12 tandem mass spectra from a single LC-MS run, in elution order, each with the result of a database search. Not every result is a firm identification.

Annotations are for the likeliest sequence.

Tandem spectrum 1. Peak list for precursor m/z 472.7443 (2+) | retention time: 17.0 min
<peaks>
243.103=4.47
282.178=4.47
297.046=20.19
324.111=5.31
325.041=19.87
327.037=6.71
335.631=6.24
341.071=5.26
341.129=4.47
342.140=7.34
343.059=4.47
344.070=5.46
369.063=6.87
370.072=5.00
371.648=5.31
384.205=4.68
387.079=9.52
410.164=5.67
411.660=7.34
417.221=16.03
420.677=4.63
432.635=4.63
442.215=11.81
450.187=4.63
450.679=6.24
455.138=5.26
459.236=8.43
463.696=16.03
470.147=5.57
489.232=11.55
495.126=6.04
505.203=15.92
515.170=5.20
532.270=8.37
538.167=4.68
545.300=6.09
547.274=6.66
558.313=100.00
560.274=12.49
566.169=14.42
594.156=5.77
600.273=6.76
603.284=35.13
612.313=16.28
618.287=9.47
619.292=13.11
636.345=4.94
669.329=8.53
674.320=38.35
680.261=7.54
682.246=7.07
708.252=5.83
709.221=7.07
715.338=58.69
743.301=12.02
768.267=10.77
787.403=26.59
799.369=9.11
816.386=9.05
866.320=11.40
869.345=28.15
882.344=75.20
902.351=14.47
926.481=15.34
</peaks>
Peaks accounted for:
342.140 y3 +DAH
505.203 y4 +Y
618.287 y5 +L
715.338 y6 +P
816.386 y7 +T
600.273 y5-H2O
Best candidate: KTPLYDAH (85%); something unlisted (15%)
Formula: C43H65N11O13 | Calculated mass: 943.4763 Da | Protein's organism: Caulobacter vibrioides | Observed mass: 943.474 Da | Cleavage: one end was not made by the enzyme | Order taken from the database: D6-H8

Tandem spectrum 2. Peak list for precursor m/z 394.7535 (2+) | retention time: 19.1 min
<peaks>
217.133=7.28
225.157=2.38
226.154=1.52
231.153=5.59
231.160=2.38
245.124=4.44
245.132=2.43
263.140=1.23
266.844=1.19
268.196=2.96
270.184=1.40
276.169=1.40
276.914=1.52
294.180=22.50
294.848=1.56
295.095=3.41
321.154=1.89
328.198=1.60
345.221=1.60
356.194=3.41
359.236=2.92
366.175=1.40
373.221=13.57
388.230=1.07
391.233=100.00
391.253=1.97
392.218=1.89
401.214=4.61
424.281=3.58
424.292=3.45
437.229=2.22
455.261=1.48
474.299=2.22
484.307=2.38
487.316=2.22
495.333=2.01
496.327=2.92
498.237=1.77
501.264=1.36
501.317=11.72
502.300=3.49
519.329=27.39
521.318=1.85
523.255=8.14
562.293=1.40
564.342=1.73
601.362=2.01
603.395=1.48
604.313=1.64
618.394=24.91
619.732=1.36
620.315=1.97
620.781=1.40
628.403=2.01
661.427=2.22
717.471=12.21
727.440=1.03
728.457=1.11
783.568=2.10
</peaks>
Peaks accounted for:
294.180 y2 +FK
391.233 y3 +P
519.329 y4 +K
618.394 y5 +V
717.471 y6 +V
359.236 y6(2+)
270.184 b3 +AVV
495.333 b5 +KP
276.169 y2-H2O
373.221 y3-H2O
501.317 y4-H2O
502.300 y4-NH3
601.362 y5-NH3
226.154 int KP
424.292 int VVKP
Best candidate: AVVKPFK (98%)
Formula: C39H65N9O8 | Calculated mass: 787.4956 Da | Protein's organism: Caulobacter vibrioides | Observed mass: 787.492 Da | Cleavage: one end was not made by the enzyme | Order taken from the database: F6-K7

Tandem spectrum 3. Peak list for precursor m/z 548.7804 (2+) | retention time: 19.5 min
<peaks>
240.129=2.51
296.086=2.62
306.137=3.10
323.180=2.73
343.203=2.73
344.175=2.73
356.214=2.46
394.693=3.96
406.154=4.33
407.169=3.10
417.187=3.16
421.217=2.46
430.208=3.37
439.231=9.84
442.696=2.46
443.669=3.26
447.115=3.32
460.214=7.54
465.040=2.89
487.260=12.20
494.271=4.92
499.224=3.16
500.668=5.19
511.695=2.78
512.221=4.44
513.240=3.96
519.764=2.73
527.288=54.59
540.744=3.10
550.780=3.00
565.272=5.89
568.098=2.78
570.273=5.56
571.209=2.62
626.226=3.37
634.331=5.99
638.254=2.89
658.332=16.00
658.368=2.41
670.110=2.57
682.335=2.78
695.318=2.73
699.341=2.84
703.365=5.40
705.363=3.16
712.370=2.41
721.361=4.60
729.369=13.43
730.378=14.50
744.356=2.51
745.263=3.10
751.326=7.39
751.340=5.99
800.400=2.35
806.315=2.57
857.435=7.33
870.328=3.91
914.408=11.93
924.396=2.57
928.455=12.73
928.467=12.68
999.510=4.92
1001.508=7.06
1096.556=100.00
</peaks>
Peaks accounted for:
343.203 y3 +APR
527.288 y5 +PS
658.332 y6 +M
729.369 y7 +A
857.435 y8 +Q
928.467 y9 +A
999.510 y10 +A
439.231 b5
570.273 b6 +M
421.217 b5-H2O
1096.556 parent
Best candidate: PAAQAMPSAPR (99%)
Formula: C46H77N15O14S | Calculated mass: 1095.5495 Da | Protein's organism: Caulobacter vibrioides | Observed mass: 1095.546 Da | Order taken from the database: P7-S8, A9-R11

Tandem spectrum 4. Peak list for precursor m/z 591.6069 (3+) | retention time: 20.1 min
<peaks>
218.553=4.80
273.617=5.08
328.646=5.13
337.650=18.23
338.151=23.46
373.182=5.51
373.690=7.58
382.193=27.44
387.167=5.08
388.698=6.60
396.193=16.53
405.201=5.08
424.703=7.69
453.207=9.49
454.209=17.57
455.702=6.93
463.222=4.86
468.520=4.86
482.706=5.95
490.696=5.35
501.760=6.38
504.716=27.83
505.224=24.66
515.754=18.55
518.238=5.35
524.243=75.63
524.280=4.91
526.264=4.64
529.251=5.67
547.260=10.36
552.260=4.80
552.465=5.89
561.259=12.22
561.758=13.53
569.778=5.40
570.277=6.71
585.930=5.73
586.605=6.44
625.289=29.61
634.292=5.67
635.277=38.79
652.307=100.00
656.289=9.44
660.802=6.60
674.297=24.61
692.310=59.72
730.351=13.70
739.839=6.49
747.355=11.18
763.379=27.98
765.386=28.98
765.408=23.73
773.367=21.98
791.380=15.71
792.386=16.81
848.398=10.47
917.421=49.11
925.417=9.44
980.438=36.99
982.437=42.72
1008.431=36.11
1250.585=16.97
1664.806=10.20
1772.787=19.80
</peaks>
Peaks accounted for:
453.207 y3 +YDR
524.243 y4 +A
652.307 y5 +Q
765.386 y6 +L
925.417 y7 +C[+57.0215]
982.437 y8 +G
692.310 b7
791.380 b8 +V
396.193 b8(2+)
848.398 b9 +G
424.703 b9(2+)
1008.431 b10 +C[+57.0215]
504.716 b10(2+)
561.259 b11(2+) +L
625.289 b12(2+) +Q
660.802 b13(2+) +A
634.292 y5-H2O
635.277 y5-NH3
454.209 y7-H2O(2+)
674.297 b7-H2O
337.650 b7-H2O(2+)
773.367 b8-H2O
552.260 b11-H2O(2+)
763.379 a8
980.438 a10
585.930 parent-NH3(3+)
561.758 b11(2+) iso1
Best candidate: TGHHGTTVGC[+57.0215]LQAYDR (90%)
Formula: C73H113N25O25S | Calculated mass: 1771.8060 Da | Protein's organism: Caulobacter vibrioides | Observed mass: 1771.799 Da | Cleavage: one end was not made by the enzyme | Order taken from the database: T1-T7, Y14-R16

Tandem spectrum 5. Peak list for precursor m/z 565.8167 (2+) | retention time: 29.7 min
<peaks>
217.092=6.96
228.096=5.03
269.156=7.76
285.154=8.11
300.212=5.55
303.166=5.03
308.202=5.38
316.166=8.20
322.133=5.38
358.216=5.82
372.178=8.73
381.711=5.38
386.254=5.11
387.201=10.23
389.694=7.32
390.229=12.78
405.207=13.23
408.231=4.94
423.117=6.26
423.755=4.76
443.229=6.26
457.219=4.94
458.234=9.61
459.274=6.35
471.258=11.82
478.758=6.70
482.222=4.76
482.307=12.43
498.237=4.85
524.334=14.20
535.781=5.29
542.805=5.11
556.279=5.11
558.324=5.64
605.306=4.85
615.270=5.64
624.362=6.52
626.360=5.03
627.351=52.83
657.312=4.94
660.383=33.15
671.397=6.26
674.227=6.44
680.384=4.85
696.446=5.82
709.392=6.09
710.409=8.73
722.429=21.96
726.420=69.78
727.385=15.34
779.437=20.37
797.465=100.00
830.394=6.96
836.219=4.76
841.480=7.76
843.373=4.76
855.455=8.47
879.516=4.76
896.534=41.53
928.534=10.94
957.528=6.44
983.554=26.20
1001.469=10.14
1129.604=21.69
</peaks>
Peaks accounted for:
303.166 y3 +QGV
471.258 y5 +PA
627.351 y6 +R
726.420 y7 +V
797.465 y8 +A
896.534 y9 +V
983.554 y10 +S
405.207 b4
660.383 b6 +VR
285.154 y3-H2O
709.392 y7-NH3
879.516 y9-NH3
316.166 b3-H2O
387.201 b4-H2O
Best candidate: FSVAVRPAQGV (99%)
Formula: C51H83N15O14 | Calculated mass: 1129.6244 Da | Protein's organism: Caulobacter vibrioides | Observed mass: 1129.619 Da | Cleavage: one end was not made by the enzyme | Order taken from the database: P7-A8, Q9-V11

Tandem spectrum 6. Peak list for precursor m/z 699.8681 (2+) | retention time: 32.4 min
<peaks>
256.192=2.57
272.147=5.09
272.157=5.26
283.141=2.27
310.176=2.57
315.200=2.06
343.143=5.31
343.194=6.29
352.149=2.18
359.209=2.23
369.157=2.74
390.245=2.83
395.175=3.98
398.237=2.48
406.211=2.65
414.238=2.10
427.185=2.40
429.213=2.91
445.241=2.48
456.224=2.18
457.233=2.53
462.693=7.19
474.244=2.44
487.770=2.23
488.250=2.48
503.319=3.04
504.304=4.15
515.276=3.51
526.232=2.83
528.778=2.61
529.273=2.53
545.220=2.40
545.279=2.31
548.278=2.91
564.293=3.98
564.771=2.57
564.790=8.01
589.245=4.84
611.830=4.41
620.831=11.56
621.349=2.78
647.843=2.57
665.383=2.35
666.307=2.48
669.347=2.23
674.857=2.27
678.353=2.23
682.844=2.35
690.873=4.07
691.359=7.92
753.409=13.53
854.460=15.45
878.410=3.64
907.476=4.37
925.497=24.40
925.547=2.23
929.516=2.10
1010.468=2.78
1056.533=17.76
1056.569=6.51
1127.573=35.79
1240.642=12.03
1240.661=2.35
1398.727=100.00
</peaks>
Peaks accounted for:
503.319 y4
753.409 y6 +SY
854.460 y7 +T
925.497 y8 +A
1056.533 y9 +M
528.778 y9(2+)
1127.573 y10 +A
564.293 y10(2+)
1240.661 y11 +I
620.831 y11(2+)
272.157 b3 +SAI
343.194 b4 +A
474.244 b5 +M
545.279 b6 +A
907.476 y8-H2O
611.830 y11-H2O(2+)
647.843 y12-NH3(2+)
456.224 b5-H2O
878.410 b9-H2O
315.200 a4
690.873 parent-H2O(2+)
691.359 parent-NH3(2+)
1398.727 parent
352.149 int TSY
Best candidate: SAIAMATSYLKDK (99%)
Formula: C61H103N15O20S | Calculated mass: 1397.7225 Da | Protein's organism: Caulobacter vibrioides | Observed mass: 1397.722 Da | Cleavage: one end was not made by the enzyme | Order taken from the database: S1-A2, S8-Y9, L10-K13

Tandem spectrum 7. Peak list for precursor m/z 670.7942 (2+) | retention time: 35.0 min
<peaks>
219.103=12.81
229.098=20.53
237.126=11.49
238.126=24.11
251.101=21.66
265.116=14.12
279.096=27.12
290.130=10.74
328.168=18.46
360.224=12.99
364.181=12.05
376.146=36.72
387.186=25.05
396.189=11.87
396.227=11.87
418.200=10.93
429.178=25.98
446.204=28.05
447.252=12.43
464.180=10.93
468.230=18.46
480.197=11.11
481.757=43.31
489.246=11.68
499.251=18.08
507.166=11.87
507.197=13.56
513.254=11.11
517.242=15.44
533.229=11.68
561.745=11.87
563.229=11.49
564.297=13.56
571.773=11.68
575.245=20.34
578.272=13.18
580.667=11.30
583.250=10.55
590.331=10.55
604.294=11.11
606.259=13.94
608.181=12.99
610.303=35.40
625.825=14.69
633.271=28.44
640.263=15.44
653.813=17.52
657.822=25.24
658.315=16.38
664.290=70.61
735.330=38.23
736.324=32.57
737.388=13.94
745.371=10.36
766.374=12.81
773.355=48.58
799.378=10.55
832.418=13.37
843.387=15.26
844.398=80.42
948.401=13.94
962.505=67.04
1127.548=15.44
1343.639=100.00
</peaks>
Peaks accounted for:
290.130 y3 +AEA
664.290 y6 +PNY
735.330 y7 +A
279.096 b2 +DY
376.146 b3 +P
507.197 b4 +M
606.259 b5 +V
948.401 y9-NH3
251.101 a2
Best candidate: DYPMVAPNYAEA (99%)
Formula: C60H85N13O20S | Calculated mass: 1339.5755 Da | Protein's organism: Caulobacter vibrioides | Observed mass: 1339.574 Da | Cleavage: one end was not made by the enzyme | Order taken from the database: D1-Y2, P7-Y9, A10-A12

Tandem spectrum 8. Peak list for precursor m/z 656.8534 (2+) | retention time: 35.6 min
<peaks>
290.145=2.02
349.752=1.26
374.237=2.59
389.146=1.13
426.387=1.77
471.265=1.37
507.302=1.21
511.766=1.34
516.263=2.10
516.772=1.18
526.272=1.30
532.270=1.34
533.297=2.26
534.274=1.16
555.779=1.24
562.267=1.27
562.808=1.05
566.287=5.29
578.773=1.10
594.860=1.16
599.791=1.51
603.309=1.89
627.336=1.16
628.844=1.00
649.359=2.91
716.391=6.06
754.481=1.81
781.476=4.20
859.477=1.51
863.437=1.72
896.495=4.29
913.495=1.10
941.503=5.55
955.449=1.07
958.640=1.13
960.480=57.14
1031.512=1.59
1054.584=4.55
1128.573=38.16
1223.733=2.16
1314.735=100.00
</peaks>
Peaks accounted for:
290.145 y2 +DR
532.270 y4 +IE
603.309 y5 +A
716.391 y6 +L
863.437 y7 +M[+15.9949]
960.480 y8 +P
1031.512 y9 +A
516.263 y9(2+)
1128.573 y10 +P
555.779 y10-H2O(2+)
526.272 int PAPM[+15.9949]L
Best candidate: ALPAPM[+15.9949]LAIEDR (99%)
Formula: C57H97N15O18S | Calculated mass: 1311.6857 Da | Protein's organism: Caulobacter vibrioides | Observed mass: 1311.692 Da | Cleavage: one end was not made by the enzyme | Order taken from the database: A1-L2, I9-E10, D11-R12

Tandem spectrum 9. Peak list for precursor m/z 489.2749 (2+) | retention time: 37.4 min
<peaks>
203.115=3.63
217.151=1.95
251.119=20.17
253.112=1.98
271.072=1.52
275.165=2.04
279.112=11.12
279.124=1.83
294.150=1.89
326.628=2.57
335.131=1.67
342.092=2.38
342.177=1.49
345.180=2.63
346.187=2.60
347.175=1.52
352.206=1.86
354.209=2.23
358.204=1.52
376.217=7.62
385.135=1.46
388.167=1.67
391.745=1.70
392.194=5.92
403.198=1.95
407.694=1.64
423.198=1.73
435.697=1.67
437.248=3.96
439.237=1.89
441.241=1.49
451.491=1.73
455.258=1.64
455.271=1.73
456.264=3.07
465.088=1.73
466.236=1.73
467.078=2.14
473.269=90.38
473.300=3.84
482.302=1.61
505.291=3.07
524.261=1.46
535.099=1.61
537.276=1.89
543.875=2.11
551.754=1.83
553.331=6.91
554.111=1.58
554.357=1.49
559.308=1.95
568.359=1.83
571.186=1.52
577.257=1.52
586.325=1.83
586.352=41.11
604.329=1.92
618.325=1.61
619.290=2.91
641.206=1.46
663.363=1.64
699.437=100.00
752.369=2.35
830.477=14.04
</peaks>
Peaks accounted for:
376.217 y4
473.269 y5 +P
586.352 y6 +L
699.437 y7 +I
830.477 y8 +M
279.112 b2 +FM
392.194 b3 +I
358.204 y4-H2O
455.258 y5-H2O
251.119 a2
Best candidate: FMILPTGAK (99%)
Formula: C46H76N10O11S | Calculated mass: 976.5416 Da | Protein's organism: Caulobacter vibrioides | Observed mass: 976.535 Da | Cleavage: one end was not made by the enzyme | Order taken from the database: T6-K9

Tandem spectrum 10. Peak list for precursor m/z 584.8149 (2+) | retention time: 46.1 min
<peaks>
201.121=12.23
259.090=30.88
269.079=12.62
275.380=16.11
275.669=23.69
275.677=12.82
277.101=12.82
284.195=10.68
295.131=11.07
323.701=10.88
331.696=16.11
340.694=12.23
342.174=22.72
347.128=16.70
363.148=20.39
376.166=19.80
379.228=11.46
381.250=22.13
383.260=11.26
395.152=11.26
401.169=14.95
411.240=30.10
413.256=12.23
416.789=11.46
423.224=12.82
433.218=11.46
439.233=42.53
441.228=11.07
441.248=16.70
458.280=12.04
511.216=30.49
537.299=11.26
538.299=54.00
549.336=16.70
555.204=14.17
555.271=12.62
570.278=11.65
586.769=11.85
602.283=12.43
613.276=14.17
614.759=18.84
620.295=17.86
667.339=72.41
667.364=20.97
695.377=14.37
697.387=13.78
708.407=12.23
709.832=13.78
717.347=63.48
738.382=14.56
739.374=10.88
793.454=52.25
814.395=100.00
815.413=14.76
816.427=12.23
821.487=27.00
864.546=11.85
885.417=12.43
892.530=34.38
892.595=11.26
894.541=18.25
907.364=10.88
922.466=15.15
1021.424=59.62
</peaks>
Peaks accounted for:
277.101 y2 +EE
376.166 y3 +V
620.295 y5 +PF
717.347 y6 +P
814.395 y7 +P
885.417 y8 +A
284.195 b3 +IAV
549.336 b6 +APP
793.454 b8 +PF
892.530 b9 +V
259.090 y2-H2O
602.283 y5-H2O
439.233 int PPPF
441.248 int PPFV
538.299 int PPPFV
667.339 int PPPFVE
Best candidate: IAVAPPPFVEE (99%)
Formula: C56H85N11O16 | Calculated mass: 1167.6176 Da | Protein's organism: Caulobacter vibrioides | Observed mass: 1167.615 Da | Cleavage: one end was not made by the enzyme | Order taken from the database: I1-V3, P7-F8

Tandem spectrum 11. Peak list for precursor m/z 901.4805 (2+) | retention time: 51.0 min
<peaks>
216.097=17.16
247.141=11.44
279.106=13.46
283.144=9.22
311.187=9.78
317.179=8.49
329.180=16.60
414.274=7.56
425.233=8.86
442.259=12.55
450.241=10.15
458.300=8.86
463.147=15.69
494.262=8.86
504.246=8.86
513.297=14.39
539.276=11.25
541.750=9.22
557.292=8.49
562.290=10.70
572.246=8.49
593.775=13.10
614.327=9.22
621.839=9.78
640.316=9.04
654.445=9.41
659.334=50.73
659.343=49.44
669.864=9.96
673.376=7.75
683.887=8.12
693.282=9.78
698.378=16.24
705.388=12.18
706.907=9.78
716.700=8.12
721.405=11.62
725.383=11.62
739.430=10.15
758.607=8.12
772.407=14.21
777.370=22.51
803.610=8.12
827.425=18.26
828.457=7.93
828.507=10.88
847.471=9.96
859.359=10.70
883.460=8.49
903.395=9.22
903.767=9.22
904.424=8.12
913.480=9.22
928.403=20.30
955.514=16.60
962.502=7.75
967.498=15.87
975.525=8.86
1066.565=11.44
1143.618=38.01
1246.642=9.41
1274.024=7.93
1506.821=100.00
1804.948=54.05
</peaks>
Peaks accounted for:
562.290 y5
659.343 y6 +P
827.425 y8 +PA
216.097 b2 +TN
329.180 b3 +L
442.259 b4 +I
557.292 b5 +D
975.525 b9
1143.618 b11 +PA
614.327 y12-H2O(2+)
425.233 b4-NH3
539.276 b5-H2O
Best candidate: TNLIDPIHAPAPPAVFE (85%); something unlisted (15%)
Formula: C84H128N20O24 | Calculated mass: 1800.9410 Da | Protein's organism: Caulobacter vibrioides | Observed mass: 1800.946 Da | Cleavage: one end was not made by the enzyme | Order taken from the database: T1-N2, P6-A9, P10-A11, P13-E17

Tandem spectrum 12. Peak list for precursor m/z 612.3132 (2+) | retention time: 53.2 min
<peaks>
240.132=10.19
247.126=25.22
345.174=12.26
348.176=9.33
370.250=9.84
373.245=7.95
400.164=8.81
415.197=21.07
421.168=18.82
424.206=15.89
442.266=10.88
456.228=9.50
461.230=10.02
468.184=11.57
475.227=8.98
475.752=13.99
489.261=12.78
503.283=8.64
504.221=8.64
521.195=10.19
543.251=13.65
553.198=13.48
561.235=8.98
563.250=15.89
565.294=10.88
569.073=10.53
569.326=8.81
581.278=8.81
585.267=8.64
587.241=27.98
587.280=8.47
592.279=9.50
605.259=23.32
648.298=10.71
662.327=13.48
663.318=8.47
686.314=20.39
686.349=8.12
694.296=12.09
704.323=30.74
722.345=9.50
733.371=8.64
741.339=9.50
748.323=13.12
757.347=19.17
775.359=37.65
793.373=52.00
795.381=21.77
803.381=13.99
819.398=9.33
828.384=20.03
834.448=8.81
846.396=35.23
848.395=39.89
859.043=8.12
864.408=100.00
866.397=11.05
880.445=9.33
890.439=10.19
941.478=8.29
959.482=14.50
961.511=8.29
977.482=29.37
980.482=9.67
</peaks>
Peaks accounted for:
247.126 y2 +LD
722.345 b7
793.373 b8 +A
864.408 b9 +A
977.482 b10 +L
605.259 b6-H2O
704.323 b7-H2O
775.359 b8-H2O
846.396 b9-H2O
959.482 b10-H2O
Best candidate: TTTTSMVAALLD (75%); something unlisted (25%)
Observed mass: 1222.612 Da

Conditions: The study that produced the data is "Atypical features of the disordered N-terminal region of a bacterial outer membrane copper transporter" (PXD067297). Material from Caulobacter vibrioides NA1000 was analysed. Sample details: strain: NA1000; medium: PYE. Peptides were generated by digestion with trypsin. Instrument of acquisition: timsTOF Pro.